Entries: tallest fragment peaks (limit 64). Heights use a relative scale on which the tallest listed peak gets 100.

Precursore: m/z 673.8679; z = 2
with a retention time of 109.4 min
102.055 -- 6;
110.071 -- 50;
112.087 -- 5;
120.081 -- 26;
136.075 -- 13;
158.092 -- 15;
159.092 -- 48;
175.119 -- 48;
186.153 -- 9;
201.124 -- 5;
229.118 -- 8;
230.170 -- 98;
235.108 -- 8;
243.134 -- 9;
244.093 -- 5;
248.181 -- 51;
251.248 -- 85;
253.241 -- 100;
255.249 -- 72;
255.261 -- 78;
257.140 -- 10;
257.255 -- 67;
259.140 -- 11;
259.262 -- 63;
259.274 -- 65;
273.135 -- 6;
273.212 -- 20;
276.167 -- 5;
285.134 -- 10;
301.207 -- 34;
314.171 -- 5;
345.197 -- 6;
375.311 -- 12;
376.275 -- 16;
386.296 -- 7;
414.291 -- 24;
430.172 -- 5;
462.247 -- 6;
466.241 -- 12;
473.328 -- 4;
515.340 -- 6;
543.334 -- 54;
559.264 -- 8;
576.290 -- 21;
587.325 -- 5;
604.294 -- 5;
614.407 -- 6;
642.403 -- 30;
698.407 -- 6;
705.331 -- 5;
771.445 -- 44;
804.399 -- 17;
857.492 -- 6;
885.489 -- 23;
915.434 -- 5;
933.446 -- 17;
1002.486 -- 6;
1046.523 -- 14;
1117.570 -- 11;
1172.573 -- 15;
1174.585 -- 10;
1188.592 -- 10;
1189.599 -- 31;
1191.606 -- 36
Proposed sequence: [+229.1629]-AIEVENWTR (prob. 99%)
Elemental formula: C57[13C]4H96N15[15N]O18; Theoretical neutral mass: 1345.7193 Da; Mass error: +1.4 ppm; Share of listed intensity explained: 39%; Protein: Uncharacterized protein (MGAL_10B016888, A0A8B6EW25); Location: 59-67; Organism: Mytilus galloprovincialis; Observed mass: 1345.721 Da
Peak annotations:
230.17 cleaved tag
543.33 b3+
175.12 y1+
159.09 imm. W
771.45 b5+
301.21 b1+
642.40 b4+
414.29 b2+
885.49 b6+
576.29 y4+
273.21 a1+
933.45 y7+
804.40 y6+
158.09 y1-NH3+
1046.52 y8+
259.14 y2-NH3+
559.26 y4-NH3+
386.30 a2+
102.06 imm. E
614.41 a4+
515.34 a3+
857.49 a6+
462.25 y3+
705.33 y5+
112.09 imm. R-NH3
276.17 y2+
430.17 internal-ENW
915.43 y7-H2O+

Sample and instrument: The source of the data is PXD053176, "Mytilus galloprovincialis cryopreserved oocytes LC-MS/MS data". The specimen is from Mytilus galloprovincialis. Sample details: material: oocytes; multiplexed conditions: seawater control, DMSO 1.5 M, ethylene glycol 1.5 M, each cryoprotectant with flash freezing or monitored slow freezing; fraction: 4. Proteins were digested with trypsin. For these measurements the instrument was LTQ Orbitrap Elite.